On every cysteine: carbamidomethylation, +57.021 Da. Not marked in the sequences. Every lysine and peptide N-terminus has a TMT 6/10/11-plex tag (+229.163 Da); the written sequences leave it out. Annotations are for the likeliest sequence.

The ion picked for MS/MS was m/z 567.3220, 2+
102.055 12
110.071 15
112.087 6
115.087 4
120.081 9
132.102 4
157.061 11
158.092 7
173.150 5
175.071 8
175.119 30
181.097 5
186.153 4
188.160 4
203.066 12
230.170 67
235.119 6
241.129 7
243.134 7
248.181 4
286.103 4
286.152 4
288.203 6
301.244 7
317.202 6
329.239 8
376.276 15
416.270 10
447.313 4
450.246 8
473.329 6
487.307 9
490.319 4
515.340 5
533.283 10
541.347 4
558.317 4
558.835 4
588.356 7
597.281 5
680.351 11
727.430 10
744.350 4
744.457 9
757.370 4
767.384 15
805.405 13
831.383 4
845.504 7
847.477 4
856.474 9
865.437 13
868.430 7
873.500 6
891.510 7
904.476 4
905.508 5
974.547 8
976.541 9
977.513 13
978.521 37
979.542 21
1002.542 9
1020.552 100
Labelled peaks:
132.102	y1
805.405	y7
329.239	b1
416.270	b2
487.307	b3
588.356	b4
744.457	b5
873.500	b6
1002.542	b7
243.134	y2-H2O
727.430	b5-NH3
856.474	b6-NH3
301.244	a1
845.504	a6
974.547	a7
558.317	precursor-H2O++
102.055	immonium E
112.087	immonium R-NH3
230.170	tag ion
Ranked matches:
- VSATREEL (0.99)
PTMs: only the fixed ones
Chemical formula: C45[13C]4H85N12[15N]O17
Calculated mass: 1132.6291 Da
Mass error: +0.3 ppm
Explained intensity: 31%
Cleavages seen: 7 of 7
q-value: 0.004
Protein: Marginal zone B- and B1-cell-specific protein (MZB1, Q8WU39)
Position in protein: 182-189
Protein's organism: Homo sapiens
Order not shown by the fragments: none

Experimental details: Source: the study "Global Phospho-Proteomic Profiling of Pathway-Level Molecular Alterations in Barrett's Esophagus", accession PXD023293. The biological material was derived from Homo sapiens. Sample conditions: material: esophageal biopsy; multiplexed: Barrett's esophagus, paired adjacent normal and non-Barrett's control biopsies. Proteins were cut into peptides with trypsin. The instrument was Q Exactive HF-X. Where isotope peaks gave a fragment's charge, it was converted to its singly charged m/z.